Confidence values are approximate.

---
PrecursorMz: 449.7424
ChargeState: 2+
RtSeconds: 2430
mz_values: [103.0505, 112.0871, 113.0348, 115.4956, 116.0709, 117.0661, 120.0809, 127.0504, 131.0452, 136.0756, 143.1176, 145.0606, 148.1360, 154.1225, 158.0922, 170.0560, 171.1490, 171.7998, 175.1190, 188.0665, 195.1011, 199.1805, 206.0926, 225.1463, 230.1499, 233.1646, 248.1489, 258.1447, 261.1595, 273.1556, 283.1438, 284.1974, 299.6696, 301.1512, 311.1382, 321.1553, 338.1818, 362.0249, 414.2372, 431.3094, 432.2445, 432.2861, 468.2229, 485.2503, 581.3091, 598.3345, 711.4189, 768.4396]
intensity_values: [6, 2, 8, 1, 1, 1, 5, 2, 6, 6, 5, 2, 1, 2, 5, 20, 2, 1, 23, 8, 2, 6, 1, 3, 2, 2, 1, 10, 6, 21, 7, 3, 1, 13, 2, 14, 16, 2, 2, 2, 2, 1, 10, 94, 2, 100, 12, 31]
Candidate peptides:
#1 [Carbamyl]-SGLIFYR (probable, 90%)
PTMs: carbamylation on the N-terminus | Chemical formula: C42H63N11O11 | Theoretical neutral mass: 897.4709 Da | Error: -0.7 ppm | Cleavages seen: 6 of 6 | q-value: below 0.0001 | From protein: Serine hydroxymethyltransferase, mitochondrial (Shmt2, Q9CZN7) | Protein positions: 287-293 | Protein's organism: Mus musculus | Observed mass: 897.470 Da
Assignments:
103.0505: a1
112.0871: immonium R-NH3
120.0809: immonium F
131.0452: b1
136.0756: immonium Y
158.0922: y1-NH3
170.0560: b2-H2O
175.1190: y1
188.0665: b2
233.1646: IF-CO internal
261.1595: IF internal
273.1556: a3
283.1438: FY-CO internal
284.1974: GLI internal
299.6696: y4^2+
301.1512: b3
311.1382: FY internal
321.1553: y2-NH3
338.1818: y2
414.2372: b4
468.2229: y3-NH3
485.2503: y3
581.3091: y4-NH3
598.3345: y4
711.4189: y5
768.4396: y6

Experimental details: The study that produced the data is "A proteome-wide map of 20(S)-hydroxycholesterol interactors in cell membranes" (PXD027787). Species of origin: Mus musculus. Sample conditions: strain: NIH3T3; material: cell lysate; extract: biotinylated 20(S)-hydroxycholesterol probe pulldown. The proteins were cleaved with trypsin. The technique used to fragment the peptides was HCD.